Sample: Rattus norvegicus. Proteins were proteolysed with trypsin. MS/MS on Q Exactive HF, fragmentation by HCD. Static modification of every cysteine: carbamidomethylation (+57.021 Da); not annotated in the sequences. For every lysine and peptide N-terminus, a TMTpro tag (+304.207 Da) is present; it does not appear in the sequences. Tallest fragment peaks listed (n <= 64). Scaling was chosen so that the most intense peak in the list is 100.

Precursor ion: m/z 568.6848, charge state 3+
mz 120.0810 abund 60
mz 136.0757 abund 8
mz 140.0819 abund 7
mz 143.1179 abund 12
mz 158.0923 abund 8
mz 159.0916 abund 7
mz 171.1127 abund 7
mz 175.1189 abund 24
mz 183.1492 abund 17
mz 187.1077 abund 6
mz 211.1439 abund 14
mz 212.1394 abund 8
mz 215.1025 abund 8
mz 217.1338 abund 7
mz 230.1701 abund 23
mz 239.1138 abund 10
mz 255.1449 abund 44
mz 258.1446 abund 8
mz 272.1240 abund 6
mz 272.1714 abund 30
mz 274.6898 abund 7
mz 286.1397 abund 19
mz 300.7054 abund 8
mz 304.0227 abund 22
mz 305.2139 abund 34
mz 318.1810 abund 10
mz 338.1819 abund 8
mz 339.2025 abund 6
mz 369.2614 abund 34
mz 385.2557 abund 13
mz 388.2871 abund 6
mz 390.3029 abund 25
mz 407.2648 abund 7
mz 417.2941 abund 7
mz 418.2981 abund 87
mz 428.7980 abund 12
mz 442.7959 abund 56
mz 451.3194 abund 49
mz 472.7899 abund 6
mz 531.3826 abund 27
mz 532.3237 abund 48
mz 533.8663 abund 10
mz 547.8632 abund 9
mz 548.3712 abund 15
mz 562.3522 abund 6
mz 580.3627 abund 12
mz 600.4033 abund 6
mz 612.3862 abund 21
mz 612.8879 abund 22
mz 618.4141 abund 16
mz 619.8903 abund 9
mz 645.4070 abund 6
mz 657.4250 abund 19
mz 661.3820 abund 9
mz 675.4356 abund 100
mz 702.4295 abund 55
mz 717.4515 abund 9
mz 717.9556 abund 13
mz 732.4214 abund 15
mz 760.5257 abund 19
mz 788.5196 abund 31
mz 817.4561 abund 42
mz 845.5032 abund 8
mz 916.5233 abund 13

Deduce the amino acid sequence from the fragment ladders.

The precursor ion (m/z 568.6848, charge 3+) has a neutral mass of 1703.033 Da.

y series (read from the C-terminus; start 19.018, water plus a proton):
y1 175.1189: +156.1011 = R
y2 272.1714: +97.0525 = P
y3 385.2557: +113.0843 = L/I
y4 532.3237: +147.0680 = F
y5 645.4070: +113.0833 = L/I
y6 702.4295: +57.0225 = G
y7 817.4561: +115.0266 = D
y8 916.5233: +99.0672 = V
MH+ exceeds the last y ion by 787.52, corresponding to a gap (residues unknown)

Take a proton (1.007) as the start and read the b series from the N-terminus:
b1 418.2981: +417.2908 = L/I with the terminal +304.21
b2 531.3826: +113.0845 = L/I
b3 618.4141: +87.0315 = S
b4 675.4356: +57.0215 = G
b5 788.5196: +113.0840 = L/I

The matched peptide reads IISGIVDGIFLPR and has a calculated mass of 1703.031 Da. The steps do not tell L from I, so the letters chosen there are not shown by the ladders.

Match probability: 99%
Identified fragments:
120.08 → imm. F
143.12 → internal GI-28
158.09 → y1-17
171.11 → internal GI
175.12 → y1
183.15 → internal LP-28
187.11 → internal VD-28
211.14 → internal LP
215.10 → internal VD
255.14 → y2-17
258.14 → internal ISG
272.12 → internal VDG
272.17 → y2
286.14 → internal DGI
305.21 → whole tag
318.18 → internal GIF
385.26 → y3
390.30 → a1
418.30 → b1
531.38 → b2
532.32 → y4
600.40 → b3-18
618.41 → b3
645.41 → y5
657.43 → b4-18
675.44 → b4
702.43 → y6
760.53 → a5
788.52 → b5
817.46 → y7
916.52 → y8